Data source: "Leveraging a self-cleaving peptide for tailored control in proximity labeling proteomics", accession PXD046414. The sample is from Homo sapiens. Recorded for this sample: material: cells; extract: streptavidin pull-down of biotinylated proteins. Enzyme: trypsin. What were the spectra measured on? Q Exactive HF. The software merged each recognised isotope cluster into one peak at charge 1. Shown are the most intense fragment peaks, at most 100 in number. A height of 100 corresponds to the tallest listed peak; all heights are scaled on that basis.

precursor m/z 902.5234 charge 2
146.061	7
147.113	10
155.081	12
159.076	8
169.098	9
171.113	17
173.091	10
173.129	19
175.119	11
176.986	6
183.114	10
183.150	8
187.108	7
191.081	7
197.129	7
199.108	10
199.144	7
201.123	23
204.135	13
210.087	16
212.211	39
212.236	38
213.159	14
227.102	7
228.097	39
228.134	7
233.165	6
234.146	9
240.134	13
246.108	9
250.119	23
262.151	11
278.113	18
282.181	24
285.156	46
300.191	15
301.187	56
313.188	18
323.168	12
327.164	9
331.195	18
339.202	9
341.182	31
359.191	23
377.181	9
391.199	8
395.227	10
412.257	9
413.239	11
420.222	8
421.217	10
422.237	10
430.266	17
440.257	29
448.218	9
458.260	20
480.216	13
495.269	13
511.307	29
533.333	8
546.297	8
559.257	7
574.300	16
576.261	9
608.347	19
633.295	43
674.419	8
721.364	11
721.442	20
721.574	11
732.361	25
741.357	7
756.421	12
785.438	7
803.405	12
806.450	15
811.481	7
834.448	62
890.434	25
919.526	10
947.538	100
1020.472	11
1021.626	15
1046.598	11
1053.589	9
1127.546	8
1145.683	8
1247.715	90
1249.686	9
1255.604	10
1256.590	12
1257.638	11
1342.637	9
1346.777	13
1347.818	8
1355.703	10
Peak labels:
ion	m/z
y1	147.113
y2	204.135
y3	301.187
y6	674.419
y7	811.481
y9	1021.626
y9++	511.307
y11	1247.715
y12	1346.777
b2	159.076
b3	246.108
b4	359.191
b5	458.260
y2-NH3	187.108
b3-H2O	228.097
b4-H2O	341.182
a4	331.195
a5	430.266
internal SIV-H2O	282.181
internal SIV	300.191
internal PLHF	495.269
internal PEPLH	574.300
internal PEPLHF	721.364
internal PLHFLL	721.442
Best match: GTSIVVPEPLHFLLPGK - 99%
Error: +1.5 ppm
Share of listed intensity explained: 32%
Cleavages seen: 11 of 16
Organism: Homo sapiens